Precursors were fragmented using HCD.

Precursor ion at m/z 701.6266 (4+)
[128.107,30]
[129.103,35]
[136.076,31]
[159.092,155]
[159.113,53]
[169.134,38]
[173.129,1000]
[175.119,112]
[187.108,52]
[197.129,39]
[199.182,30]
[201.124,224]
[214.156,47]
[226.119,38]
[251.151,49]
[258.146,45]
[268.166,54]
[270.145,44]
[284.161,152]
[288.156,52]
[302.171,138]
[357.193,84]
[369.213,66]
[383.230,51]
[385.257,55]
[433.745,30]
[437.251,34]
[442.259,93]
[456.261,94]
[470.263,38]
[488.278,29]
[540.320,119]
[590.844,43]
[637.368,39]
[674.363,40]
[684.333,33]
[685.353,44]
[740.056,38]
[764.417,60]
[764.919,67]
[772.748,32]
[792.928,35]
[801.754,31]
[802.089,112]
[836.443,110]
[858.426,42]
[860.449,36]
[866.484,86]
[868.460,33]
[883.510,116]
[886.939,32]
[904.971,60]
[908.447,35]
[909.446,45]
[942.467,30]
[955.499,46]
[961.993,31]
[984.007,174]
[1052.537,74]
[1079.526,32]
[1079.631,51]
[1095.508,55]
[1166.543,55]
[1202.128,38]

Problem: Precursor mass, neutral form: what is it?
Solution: 2802.477 Da, from (m/z − 1.00728) × 4.

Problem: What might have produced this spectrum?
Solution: SITVSVLHGTHSGPSYTPVPGSTRPIR
Conf.: 0.99
Next best: none

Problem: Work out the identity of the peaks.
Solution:
136.08	Imm-Y
159.11	internal VS-CO
169.13	internal PV-CO
173.13	a2
175.12	y1
187.11	internal VS
197.13	internal PV
201.12	b2
251.15	internal LH
270.15	internal TVS-H2O
284.16	b3-H2O
288.16	internal TVS
302.17	b3
383.23	b4-H2O
385.26	y3
433.75	y8-NH3++
437.25	internal SVLH
442.26	y8++
470.26	b5-H2O
540.32	y10++
590.84	y11++
764.42	y14++
764.92	y14++ 13C
772.75	y22+++
792.93	y15++
801.75	y23+++
836.44	y16++
866.48	y8-NH3
868.46	y25+++
883.51	y8
904.97	y17++
955.50	y18++
984.01	y19++
1052.54	y20++
1079.63	y10
1202.13	y23++

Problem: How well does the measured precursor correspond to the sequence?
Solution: By calculation the m/z is 701.6267, which means an error of -0.1 ppm.

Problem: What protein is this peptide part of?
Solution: Basement membrane-specific heparan sulfate proteoglycan core protein (HSPG2, P98160), residues 2129 to 2155.